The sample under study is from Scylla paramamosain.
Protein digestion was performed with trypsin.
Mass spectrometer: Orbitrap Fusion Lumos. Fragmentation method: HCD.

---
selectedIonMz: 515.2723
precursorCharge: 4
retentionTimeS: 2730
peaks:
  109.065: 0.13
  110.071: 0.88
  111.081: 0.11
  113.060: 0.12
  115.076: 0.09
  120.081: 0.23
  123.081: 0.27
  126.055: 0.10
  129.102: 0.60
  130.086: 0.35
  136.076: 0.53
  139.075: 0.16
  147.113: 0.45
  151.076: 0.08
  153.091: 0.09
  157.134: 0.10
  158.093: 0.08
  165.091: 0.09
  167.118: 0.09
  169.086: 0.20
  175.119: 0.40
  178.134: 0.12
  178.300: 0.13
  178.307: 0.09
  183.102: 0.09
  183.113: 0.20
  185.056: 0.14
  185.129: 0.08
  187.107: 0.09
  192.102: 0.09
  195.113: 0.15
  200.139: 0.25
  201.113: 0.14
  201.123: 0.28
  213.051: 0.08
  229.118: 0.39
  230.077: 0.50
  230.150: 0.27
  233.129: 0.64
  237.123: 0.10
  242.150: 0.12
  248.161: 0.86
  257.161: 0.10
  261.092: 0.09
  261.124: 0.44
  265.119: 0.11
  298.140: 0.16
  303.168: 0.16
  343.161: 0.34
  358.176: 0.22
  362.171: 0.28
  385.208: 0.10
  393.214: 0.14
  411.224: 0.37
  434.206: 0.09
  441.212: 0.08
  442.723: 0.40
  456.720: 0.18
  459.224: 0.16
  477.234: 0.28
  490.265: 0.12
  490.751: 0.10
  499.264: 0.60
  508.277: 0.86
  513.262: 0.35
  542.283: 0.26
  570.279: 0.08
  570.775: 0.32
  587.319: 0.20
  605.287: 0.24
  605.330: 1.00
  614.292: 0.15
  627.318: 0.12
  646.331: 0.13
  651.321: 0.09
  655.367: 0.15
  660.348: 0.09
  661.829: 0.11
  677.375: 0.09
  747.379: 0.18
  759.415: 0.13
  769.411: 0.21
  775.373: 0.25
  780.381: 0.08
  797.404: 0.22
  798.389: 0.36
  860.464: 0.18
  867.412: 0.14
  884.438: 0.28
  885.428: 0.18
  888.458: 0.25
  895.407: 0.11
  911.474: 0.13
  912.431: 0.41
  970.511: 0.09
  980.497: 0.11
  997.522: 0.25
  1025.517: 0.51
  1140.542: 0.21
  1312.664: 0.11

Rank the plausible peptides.
IDNIFREHIDSLPPYTK, probability 99%

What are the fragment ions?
{"imm H": 110.071, "imm F": 120.081, "y1-H2O+": 129.102, "y1-NH3+": 130.086, "imm Y": 136.076, "y1+": 147.113, "a2+": 201.123, "b2+": 229.118, "y2-H2O+": 230.150, "y2+": 248.161, "y5++": 303.168, "b3+": 343.161, "PPY internal": 358.176, "PYT internal": 362.171, "y3-H2O+": 393.214, "y3+": 411.224, "PPYT internal": 459.224, "y4-H2O+": 490.265, "y4+": 508.277, "b8++": 513.262, "FREH internal": 570.279, "y5-H2O+": 587.319, "y5+": 605.330, "b10++": 627.318, "b11-H2O++": 661.829, "b6+": 759.415, "a7+": 860.464, "b7+": 888.458, "a8+": 997.522, "b8+": 1025.517}

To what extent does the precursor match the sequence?
The m/z calculates to 515.2718, so the error is +0.9 ppm.